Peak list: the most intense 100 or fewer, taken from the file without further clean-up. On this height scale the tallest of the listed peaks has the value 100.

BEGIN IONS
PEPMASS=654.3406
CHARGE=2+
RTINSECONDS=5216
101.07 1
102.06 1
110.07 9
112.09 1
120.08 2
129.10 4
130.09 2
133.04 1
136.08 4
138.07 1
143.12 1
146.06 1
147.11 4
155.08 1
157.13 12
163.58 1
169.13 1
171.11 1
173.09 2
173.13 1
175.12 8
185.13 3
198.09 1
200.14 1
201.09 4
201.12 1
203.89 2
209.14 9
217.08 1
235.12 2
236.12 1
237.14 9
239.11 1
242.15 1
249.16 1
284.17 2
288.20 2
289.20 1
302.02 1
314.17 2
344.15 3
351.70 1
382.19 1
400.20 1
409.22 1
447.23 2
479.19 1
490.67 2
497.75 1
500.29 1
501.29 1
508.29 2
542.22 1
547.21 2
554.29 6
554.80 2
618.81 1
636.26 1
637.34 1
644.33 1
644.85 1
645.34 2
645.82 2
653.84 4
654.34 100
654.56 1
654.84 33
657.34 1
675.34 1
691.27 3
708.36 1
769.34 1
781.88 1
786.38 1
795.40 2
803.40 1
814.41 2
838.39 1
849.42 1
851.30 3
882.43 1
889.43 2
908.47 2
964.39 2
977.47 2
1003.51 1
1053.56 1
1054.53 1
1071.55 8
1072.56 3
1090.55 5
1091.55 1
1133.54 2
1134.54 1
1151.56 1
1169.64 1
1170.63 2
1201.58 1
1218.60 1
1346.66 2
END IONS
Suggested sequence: HVYLSGINSW[+3.9949]K
Match probability: 85%
Close rivals: other (prob. 15%)
Modified residues: oxidation to kynurenine on W10 | Elemental formula: C60H90N16O17 | Theoretical neutral mass: 1306.6670 Da | Explained intensity: 59% | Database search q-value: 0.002 | Taxon: Homo sapiens | Residues whose order the peaks leave open: S5-G6, I7-W10
Fragment matches: 147.11 y1; 795.40 y7; 1071.55 y9; 1170.63 y10; 237.14 b2; 400.20 b3; 657.34 b6; 129.10 y1-H2O; 130.09 y1-NH3; 1054.53 y9-NH3; 382.19 b3-H2O; 209.14 a2; 645.34 precursor-H2O++; 645.82 precursor-NH3++; 654.34 precursor++; 110.07 immonium H; 136.08 immonium Y; 654.84 precursor++ isotope; 1072.56 y9 isotope

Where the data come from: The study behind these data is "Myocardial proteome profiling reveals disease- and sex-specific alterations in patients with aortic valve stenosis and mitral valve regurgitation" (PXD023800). Sample species: Homo sapiens. Left ventricular myocardial biopsies from patients with aortic valve stenosis, mitral valve regurgitation and healthy donor hearts were profiled by label-free proteomics to find disease- and sex-specific protein changes. Individual samples were measured on an Orbitrap Fusion, and a pooled reference peptide mix from all groups was measured on a Q Exactive HF-X. The sample was digested using trypsin. Fragmented using HCD.